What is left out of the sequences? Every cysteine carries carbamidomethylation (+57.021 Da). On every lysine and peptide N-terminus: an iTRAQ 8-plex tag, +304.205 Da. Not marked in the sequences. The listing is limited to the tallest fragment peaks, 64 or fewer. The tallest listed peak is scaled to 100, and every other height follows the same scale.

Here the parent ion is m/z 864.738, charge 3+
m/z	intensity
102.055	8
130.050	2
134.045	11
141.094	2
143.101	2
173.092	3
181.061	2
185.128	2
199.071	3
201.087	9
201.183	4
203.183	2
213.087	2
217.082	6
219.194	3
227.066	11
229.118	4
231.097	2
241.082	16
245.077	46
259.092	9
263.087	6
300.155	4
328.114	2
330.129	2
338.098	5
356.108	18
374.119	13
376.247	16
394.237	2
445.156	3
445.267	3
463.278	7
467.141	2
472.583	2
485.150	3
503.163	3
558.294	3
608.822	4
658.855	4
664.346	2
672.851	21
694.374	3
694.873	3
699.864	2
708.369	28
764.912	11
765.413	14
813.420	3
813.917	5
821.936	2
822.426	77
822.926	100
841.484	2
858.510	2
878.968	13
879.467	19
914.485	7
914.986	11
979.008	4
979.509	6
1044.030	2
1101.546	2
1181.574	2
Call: ASPARAPCTQALDLAEEDEED
P(correct): 0.99
Intensity explained: 84% | Bond coverage: 15 of 20 | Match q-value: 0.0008 | Stretches of unproven order: P3-R5, P7-C8, E17-E19
What each peak is:
102.055: immonium E
134.045: y1
173.092: internal AE-CO
185.128: internal AL
201.087: internal AE
229.118: internal LD
231.097: internal EE-CO
241.082: internal EE-H2O
245.077: y2-H2O
259.092: internal EE
263.087: y2
300.155: internal ALD
330.129: internal AEE
374.119: y3-H2O
376.247: b1
394.237: b5++
445.156: internal AEED
445.267: b2-H2O
463.278: b2
503.163: internal EEDE
558.294: b8++
608.822: b9++
672.851: b10++
699.864: b11-NH3++
708.369: b11++
764.912: b12++
765.413: b12++ M+1
813.420: b13-H2O++
813.917: b13-NH3++
822.426: b13++
822.926: b13++ M+1
841.484: b6-NH3
858.510: b6
878.968: b14++
879.467: b14++ M+1
914.485: b15++
914.986: b15++ M+1
979.008: b16++
979.509: b16++ M+1

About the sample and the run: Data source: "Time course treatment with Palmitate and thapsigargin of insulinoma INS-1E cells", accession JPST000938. The material is from Rattus rattus. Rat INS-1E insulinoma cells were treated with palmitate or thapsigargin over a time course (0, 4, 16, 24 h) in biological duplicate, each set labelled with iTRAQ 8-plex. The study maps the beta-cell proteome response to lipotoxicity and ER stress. Sample details: material: INS-1E insulinoma cells; strain: INS-1E. Digestion protease: trypsin. Spectra were recorded on LTQ Orbitrap Velos using HCD fragmentation.